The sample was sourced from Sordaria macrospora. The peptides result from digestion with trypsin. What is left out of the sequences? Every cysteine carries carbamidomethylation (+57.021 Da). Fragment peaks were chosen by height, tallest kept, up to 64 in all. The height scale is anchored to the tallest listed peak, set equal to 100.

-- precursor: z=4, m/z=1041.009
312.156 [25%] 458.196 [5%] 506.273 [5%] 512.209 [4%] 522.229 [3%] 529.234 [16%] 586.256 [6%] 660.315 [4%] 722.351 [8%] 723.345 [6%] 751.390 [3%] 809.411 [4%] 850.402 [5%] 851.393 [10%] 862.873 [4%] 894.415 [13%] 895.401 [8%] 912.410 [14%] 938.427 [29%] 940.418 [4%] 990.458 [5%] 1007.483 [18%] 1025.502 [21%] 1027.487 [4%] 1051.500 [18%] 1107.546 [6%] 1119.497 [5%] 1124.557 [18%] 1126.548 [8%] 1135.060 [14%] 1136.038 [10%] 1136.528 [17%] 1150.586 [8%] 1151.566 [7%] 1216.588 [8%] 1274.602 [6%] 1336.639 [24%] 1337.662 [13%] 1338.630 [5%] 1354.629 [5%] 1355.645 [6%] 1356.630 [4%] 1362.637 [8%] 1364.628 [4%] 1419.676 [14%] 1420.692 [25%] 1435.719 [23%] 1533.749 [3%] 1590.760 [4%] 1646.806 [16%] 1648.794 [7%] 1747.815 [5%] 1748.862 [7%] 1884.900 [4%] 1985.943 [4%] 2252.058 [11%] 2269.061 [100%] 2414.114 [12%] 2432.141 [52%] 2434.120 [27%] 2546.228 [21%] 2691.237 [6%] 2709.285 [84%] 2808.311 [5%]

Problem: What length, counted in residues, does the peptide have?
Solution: It has 39 residues.

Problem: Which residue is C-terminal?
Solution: Arginine [R].

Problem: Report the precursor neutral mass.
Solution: With 1.00728 as the proton mass, (m/z − 1.00728) × 4 = 4160.007 Da.

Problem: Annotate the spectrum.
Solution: 2269.061 = y22 | 2432.141 = y23 | 938.427 = y8 | 312.156 = int. PDV | 1336.639 = b13-H2O | 1435.719 = b14-H2O | 1025.502 = b10 | 1051.500 = y9 | 1007.483 = b10-H2O | 1124.557 = b11 | 529.234 = b5 | 1646.806 = y16 | 1419.676 = y13 | 912.410 = b9 | 1135.060 = y22^2+ | 894.415 = b9-H2O | 2414.114 = y23-H2O | 2252.058 = y22-NH3 | 851.393 = y7 | 1150.586 = y10 | 1216.588 = y23^2+ | 1362.637 = y12 | 1126.548 = y22-NH3^2+ | 722.351 = y6 | 895.401 = b9-NH3 | 586.256 = b6 | 2691.237 = y25-NH3 | 1107.546 = b11-NH3 | 1354.629 = y25^2+ | 458.196 = b4 | 506.273 = y4 | 512.209 = b5-NH3 | 1884.900 = y18 | 1985.943 = y19 | 522.229 = int. PGETH

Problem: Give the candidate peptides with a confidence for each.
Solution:
1. TQNNAGPQTIVETVYIYPGETHTGGLGPDVISESEMTVR - 0.99

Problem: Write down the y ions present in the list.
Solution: y4, y6, y7, y8, y9, y10, y12, y13, y16, y18, y19, y22, y23 and y25.

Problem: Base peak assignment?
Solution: Assignment for m/z 2269.061: y22, i.e. the last 22 residues (PGETHTGGLGPDVISESEMTVR), charge 1+.